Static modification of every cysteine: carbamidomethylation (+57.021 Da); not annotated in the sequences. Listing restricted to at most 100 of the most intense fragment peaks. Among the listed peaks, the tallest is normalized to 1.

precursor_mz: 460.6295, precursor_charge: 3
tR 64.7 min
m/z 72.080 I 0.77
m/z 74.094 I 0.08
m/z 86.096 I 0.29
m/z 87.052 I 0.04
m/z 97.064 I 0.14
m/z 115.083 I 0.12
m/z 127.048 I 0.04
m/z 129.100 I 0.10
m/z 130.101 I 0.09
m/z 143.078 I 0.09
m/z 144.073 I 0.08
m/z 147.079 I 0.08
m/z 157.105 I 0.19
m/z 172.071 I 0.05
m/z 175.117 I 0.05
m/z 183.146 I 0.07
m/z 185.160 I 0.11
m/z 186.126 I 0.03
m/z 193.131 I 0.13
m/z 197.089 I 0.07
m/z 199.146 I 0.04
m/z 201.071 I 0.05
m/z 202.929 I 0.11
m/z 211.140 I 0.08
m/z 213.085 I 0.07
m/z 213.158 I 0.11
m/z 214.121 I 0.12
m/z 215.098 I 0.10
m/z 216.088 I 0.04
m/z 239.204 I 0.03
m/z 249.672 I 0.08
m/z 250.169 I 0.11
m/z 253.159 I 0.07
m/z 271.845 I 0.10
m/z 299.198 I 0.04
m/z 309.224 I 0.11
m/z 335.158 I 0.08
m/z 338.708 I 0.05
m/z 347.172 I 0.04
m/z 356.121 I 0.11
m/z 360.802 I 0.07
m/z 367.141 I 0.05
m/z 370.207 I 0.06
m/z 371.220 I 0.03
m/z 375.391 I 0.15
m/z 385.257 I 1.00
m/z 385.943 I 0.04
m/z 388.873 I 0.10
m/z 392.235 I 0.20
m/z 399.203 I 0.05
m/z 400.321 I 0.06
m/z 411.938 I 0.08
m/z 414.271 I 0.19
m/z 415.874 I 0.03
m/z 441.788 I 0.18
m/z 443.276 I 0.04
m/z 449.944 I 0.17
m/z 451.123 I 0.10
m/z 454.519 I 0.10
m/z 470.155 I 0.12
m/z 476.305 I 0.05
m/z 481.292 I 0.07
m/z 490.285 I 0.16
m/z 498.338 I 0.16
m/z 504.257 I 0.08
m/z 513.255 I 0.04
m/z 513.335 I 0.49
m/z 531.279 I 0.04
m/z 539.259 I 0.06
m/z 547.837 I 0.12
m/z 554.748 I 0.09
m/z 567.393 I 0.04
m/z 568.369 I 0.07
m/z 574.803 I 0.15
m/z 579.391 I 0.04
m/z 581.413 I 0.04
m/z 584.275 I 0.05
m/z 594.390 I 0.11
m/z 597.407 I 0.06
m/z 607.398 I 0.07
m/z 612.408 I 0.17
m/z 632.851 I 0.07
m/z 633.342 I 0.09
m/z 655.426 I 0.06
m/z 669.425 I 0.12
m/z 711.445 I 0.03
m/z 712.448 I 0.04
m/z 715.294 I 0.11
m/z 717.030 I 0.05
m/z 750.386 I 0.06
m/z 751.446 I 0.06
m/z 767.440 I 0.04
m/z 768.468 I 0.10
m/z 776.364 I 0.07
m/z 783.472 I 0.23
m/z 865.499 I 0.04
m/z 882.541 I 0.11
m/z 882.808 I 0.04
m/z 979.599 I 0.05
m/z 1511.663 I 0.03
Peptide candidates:
- KATLVVGNVLPIR (near certain, 99%)
Modifications: none | Chemical formula: C63H114N18O16 | Calculated mass: 1378.8660 Da | Cleavages seen: 8 of 12 | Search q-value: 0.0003 | From protein: 60S ribosomal protein L8 (L484_026700, W9T0U7) | Precursor neutral mass: 1378.867 Da
Peak identities:
| m/z | ion |
|---|---|
| 72.080 | immonium V |
| 86.096 | immonium L/I |
| 172.071 | internal GN |
| 175.117 | y1 |
| 193.131 | y3(2+) |
| 213.158 | internal LV |
| 249.672 | y4(2+) |
| 370.207 | internal VVGN |
| 385.257 | y3 |
| 392.235 | b8(2+) |
| 414.271 | b4 |
| 498.338 | y4 |
| 513.335 | b5 |
| 594.390 | b6-18 |
| 597.407 | y5 |
| 612.408 | b6 |
| 669.425 | b7 |
| 711.445 | y6 |
| 751.446 | y7-17 |
| 768.468 | y7 |
| 783.472 | b8 |
| 865.499 | b9-17 |
| 882.541 | b9 |

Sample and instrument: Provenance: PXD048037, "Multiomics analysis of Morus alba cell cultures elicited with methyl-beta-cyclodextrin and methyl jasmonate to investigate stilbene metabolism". The sample was taken from Morus alba. The sample: material: suspension culture cells; extract: total protein, phenol extraction, tryptic digest; time: 24 h. Digestion enzyme: trypsin. How were the spectra acquired? On 6550 iFunnel Q-TOF LC/MS, using CID.